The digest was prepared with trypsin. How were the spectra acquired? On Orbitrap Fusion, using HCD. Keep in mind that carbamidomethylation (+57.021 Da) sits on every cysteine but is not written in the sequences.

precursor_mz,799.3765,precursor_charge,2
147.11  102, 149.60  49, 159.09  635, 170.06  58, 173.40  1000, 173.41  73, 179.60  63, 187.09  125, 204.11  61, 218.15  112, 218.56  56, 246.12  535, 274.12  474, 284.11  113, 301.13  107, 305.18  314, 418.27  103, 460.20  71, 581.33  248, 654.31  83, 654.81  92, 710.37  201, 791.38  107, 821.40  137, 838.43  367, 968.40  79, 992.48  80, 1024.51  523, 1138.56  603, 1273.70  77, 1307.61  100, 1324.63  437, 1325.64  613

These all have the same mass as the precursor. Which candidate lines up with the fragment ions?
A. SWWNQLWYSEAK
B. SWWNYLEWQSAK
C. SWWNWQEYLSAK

Answer: C

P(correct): 99%
Annotation: 147.11 -> y1, 159.09 -> immonium W, 218.15 -> y2, 246.12 -> a2, 274.12 -> b2, 301.13 -> internal-WN, 305.18 -> y3, 418.27 -> y4, 460.20 -> b3, 581.33 -> y5, 654.31 -> y10-NH3(2+), 654.81 -> y10-NH3(2+) isotope, 710.37 -> y6, 821.40 -> y7-NH3, 838.43 -> y7, 1024.51 -> y8, 1138.56 -> y9, 1307.61 -> y10-NH3, 1324.63 -> y10, 1325.64 -> y10 isotope